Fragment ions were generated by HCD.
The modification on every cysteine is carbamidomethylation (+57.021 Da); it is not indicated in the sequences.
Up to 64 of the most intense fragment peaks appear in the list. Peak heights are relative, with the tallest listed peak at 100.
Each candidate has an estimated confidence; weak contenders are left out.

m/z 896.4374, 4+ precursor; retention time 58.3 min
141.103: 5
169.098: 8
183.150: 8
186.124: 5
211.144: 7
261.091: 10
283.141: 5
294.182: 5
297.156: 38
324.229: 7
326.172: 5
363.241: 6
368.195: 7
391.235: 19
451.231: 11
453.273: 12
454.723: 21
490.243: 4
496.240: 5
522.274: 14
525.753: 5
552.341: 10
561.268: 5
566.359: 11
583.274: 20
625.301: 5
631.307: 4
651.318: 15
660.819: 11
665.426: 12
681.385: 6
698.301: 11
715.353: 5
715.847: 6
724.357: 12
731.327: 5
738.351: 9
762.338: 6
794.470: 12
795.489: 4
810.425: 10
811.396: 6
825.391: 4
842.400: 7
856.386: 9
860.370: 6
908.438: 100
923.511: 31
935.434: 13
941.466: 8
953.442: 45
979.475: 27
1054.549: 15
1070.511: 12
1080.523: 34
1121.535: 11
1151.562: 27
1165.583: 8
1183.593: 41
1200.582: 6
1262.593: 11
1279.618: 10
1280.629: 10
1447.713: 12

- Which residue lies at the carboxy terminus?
  Lysine, K.

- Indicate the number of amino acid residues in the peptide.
  33 amino acid residues.

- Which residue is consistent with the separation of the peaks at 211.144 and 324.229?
  Between the peaks lies a gap of 113.085, matching leucine or isoleucine (L/I), for which the residue mass is 113.084.

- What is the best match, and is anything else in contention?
  #1 LPILEVEEMEPPPVMESSQPAQATAPLDSGYEK | firm

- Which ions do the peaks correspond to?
  908.438 [y8], 1183.593 [b10], 297.156 [int(QPA)], 1080.523 [y10], 923.511 [b8], 1151.562 [y11], 979.475 [y9], 454.723 [y8(2+)], 583.274 [y5], 391.235 [int(PPPV)], 1054.549 [b9], 651.318 [int(PPPVME)], 522.274 [int(PPPVM)], 453.273 [int(PILE)], 665.426 [b6], 1447.713 [y14], 794.470 [b7], 724.357 [y14(2+)], 566.359 [b5], 698.301 [y6], 1262.593 [y12-17], 261.091 [int(EM)], 1280.629 [y12 M+1], 1279.618 [y12], 552.341 [int(PILEV)], 169.098 [int(PA)], 183.150 [a2], 1165.583 [b10-18], 211.144 [b2], 368.195 [int(PAQA)], 324.229 [b3], 681.385 [int(PILEVE)], 715.847 [y14-17(2+)], 1200.582 [y23(2+)], 326.172 [int(PLD)], 715.353 [y14-18(2+)], 294.182 [int(PPV)], 141.103 [int(PA-28)], 496.240 [y4], 631.307 [y12-18(2+)], 490.243 [y9(2+)]

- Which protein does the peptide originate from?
  Interleukin-27 receptor subunit alpha (IL27RA, Q6UWB1), residues 583 to 615.

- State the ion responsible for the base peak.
  The signal at m/z 908.438 is annotated y8: the last 8 residues (PLDSGYEK), charge 1+.

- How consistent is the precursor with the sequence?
  The error is +1.3 ppm, given a calculated m/z of 896.4362.